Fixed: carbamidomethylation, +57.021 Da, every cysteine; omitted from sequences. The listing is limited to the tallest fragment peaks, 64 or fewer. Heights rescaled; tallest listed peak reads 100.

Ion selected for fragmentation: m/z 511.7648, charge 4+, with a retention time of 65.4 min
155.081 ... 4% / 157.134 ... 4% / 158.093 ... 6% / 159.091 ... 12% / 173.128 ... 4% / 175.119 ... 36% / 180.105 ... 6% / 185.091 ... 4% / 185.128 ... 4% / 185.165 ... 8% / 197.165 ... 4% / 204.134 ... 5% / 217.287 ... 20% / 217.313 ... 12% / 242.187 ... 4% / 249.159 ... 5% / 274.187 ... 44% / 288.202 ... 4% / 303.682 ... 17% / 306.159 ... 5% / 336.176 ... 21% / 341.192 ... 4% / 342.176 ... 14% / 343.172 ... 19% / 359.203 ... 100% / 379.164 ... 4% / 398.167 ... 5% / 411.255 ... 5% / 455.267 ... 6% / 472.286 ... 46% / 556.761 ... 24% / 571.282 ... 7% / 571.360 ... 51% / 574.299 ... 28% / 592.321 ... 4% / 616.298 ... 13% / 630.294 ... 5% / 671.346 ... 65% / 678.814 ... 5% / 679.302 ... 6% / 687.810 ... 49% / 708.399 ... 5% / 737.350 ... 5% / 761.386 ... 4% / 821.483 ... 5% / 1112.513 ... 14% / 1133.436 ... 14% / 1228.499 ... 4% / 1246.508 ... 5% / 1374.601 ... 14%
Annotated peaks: 158.093 [y_1-NH3], 175.119 [y_1], 180.105 [y_3++], 185.091 [int(PS)], 242.187 [b_2], 341.192 [y_3-H2O], 342.176 [y_3-NH3], 359.203 [y_3], 455.267 [y_4-NH3], 472.286 [y_4], 556.761 [b_10++], 571.360 [y_5], 616.298 [y_11-H2O++], 630.294 [b_11++], 678.814 [b_12-H2O++], 679.302 [b_12-NH3++], 687.810 [b_12++], 708.399 [b_6], 737.350 [b_13++], 1112.513 [b_10], 1374.601 [b_12]
What it could be: {"KLTLDHSSDDFDVVIPSR": "99%"}
Elemental formula: C89H142N24O31 | Bond coverage: 9 of 17 | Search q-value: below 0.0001 | Precursor neutral mass: 2043.030 Da | Order not shown by the fragments: K1-L2, T3-H6, S7-D10, P16-S17

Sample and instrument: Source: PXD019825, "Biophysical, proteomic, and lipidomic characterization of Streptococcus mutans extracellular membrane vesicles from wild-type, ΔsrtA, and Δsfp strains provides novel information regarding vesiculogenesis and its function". Species of origin: Streptococcus mutans serotype C. The sample was digested using trypsin. Recorded on Q Exactive HF.